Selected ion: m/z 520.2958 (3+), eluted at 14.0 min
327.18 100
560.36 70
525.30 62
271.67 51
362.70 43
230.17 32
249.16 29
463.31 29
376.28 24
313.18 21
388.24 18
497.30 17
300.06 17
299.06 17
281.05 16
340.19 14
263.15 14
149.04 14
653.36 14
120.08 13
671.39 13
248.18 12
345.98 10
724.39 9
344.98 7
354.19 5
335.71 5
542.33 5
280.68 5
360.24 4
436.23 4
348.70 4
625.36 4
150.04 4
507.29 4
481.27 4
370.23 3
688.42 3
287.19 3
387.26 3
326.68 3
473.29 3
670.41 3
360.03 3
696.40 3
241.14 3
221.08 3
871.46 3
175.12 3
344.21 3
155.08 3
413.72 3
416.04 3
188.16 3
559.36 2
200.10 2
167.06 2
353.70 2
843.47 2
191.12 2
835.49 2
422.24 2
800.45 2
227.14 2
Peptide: [TMT6plex]-GTHQAFQPSK[TMT6plex] 0.99
Mods: a TMT 6/10/11-plex tag on the N-terminus and a TMT 6/10/11-plex tag on K10
Formula: C64[13C]8H113N17[15N]2O19
Calculated monoisotopic mass: 1557.8669 Da
Mass error: -0.9 ppm
From protein: Ubiquitin carboxyl-terminal hydrolase 19 (Usp19, Q6J1Y9)
Observed mass: 1557.866 Da
Order not fixed by the main ion series: none
Annotation: {"y1 +K[TMT6plex]": 376.28, "y2 +S": 463.31, "y3 +P": 560.36, "y3²⁺": 280.68, "y4 +Q": 688.42, "y5 +F": 835.49, "b1 +[TMT6plex]-G": 287.19, "b2 +T": 388.24, "b3 +H": 525.30, "b3²⁺": 263.15, "b4 +Q": 653.36, "b4²⁺": 327.18, "b5 +A": 724.39, "b5²⁺": 362.70, "b6 +F": 871.46, "b6²⁺": 436.23, "y4-H2O": 670.41, "y4-NH3": 671.39, "y4-H2O²⁺": 335.71, "b2-H2O": 370.23, "b3-H2O": 507.29, "b5-H2O²⁺": 353.70, "b5-NH3²⁺": 354.19, "a2": 360.24, "a3": 497.30, "a4": 625.36, "a5": 696.40, "a6": 843.47, "internal QA": 200.10, "immonium F": 120.08, "intact tag": 230.17}

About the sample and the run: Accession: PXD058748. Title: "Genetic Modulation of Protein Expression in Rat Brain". Organism: Rattus norvegicus. Recorded for this sample: material: whole brain. Digestion of the proteins employed trypsin. Data were collected with HCD fragmentation on Orbitrap Fusion.